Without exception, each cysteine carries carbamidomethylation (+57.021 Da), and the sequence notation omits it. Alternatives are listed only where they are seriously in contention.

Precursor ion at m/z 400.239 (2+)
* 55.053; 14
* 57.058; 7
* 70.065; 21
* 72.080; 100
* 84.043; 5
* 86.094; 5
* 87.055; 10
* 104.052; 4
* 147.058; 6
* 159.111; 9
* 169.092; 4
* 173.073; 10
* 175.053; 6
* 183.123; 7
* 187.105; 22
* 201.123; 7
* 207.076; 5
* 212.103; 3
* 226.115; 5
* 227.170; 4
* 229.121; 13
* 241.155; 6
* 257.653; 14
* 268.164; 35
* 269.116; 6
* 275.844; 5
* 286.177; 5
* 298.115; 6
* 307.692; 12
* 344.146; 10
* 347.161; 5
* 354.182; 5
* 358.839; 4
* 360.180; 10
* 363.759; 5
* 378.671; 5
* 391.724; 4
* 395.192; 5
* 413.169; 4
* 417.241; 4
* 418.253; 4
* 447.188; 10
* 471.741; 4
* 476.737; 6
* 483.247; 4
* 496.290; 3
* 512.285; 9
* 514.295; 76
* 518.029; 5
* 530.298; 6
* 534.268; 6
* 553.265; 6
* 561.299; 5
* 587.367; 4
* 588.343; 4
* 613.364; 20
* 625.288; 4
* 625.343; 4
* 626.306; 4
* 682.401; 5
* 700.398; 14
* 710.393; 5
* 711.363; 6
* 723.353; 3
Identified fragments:
417.241 y3 +LER
514.295 y4 +P
257.653 y4(2+)
613.364 y5 +V
700.398 y6 +S
187.105 b2 +VS
286.177 b3 +V
496.290 y4-18
682.401 y6-18
268.164 b3-18
159.111 a2
391.724 precursor-17(2+)
70.065 imm P
72.080 imm V
84.043 imm E-18
86.094 imm L/I
Possible peptides: {"VSVPLER": "95%"}
Calculated mass: 798.4600 Da; Explained intensity: 54%; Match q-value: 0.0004; Organism: Haloferax mediterranei; Measured neutral mass: 798.463 Da; Order not fixed by the main ion series: L5-R7

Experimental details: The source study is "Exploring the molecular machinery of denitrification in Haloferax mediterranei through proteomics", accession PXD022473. The material is from Haloferax mediterranei ATCC 33500. Sample details: strain: R-4 (ATCC 33500); material: membrane fraction (detergent micelles); genotype: wild type; treatment: anaerobic with 50 mM nitrate (denitrifying); time: 6 days anaerobic incubation; medium: 20% salt water with 0.5% yeast extract; extract: Triton X-100 solubilised membrane proteins; method: reversed-phase peptide LC, positive ESI QTOF, Auto MS/MS. The proteins had been digested by trypsin. Acquired with CID fragmentation.